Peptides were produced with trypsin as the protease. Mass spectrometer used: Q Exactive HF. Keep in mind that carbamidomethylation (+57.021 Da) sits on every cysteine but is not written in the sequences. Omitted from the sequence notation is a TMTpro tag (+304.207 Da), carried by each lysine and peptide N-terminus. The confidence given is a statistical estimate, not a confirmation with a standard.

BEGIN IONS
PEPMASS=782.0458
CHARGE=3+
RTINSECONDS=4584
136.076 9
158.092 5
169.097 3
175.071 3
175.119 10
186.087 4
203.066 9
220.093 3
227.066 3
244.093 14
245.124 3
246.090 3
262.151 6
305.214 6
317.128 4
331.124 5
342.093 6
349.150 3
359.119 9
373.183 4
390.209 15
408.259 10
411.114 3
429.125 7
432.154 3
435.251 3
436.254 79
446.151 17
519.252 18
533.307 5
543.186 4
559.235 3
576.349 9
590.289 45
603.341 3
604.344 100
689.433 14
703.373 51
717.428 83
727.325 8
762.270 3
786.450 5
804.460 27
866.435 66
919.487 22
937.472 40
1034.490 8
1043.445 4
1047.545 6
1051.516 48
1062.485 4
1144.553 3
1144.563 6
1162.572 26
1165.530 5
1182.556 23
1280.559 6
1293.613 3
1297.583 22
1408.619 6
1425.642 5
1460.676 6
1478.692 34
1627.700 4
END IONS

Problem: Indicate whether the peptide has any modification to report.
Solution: No, none to report.

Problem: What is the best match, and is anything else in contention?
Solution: MPAISDQDMNAYLAEQSR (prob. 99%)

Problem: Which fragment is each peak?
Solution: 136.076 = imm Y; 158.092 = y1-NH3; 169.097 = internal-PA; 175.071 = internal-SD-CO; 175.119 = y1; 186.087 = internal-NA; 203.066 = internal-SD; 244.093 = internal-DQ; 245.124 = y2-NH3; 246.090 = internal-MN; 262.151 = y2; 305.214 = tag ion; 317.128 = internal-MNA; 331.124 = internal-SDQ; 349.150 = internal-NAY; 359.119 = internal-DQD; 373.183 = y3-NH3; 390.209 = y3; 408.259 = a1; 432.154 = internal-DMNA; 436.254 = b1; 446.151 = internal-SDQD; 519.252 = y4; 533.307 = b2; 576.349 = a3; 590.289 = y5; 604.344 = b3; 689.433 = a4; 703.373 = y6; 717.428 = b4; 786.450 = b5-H2O; 804.460 = b5; 866.435 = y7; 919.487 = b6; 937.472 = y8; 1034.490 = y9-NH3; 1047.545 = b7; 1051.516 = y9; 1144.563 = b8-H2O; 1162.572 = b8; 1165.530 = y10-NH3; 1182.556 = y10; 1280.559 = y11-NH3; 1293.613 = b9; 1297.583 = y11; 1408.619 = y12-NH3; 1425.642 = y12; 1460.676 = b11-H2O; 1478.692 = b11; 1627.700 = y14

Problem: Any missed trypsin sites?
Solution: Missed sites: 0.

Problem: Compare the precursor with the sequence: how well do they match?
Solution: A theoretical m/z of 782.0459 puts the error at -0.2 ppm.

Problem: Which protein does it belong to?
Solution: Plexin-A4 (Plxna4, D3ZES7), residues 1820 to 1837; the same sequence is also encoded elsewhere (other genes: 1).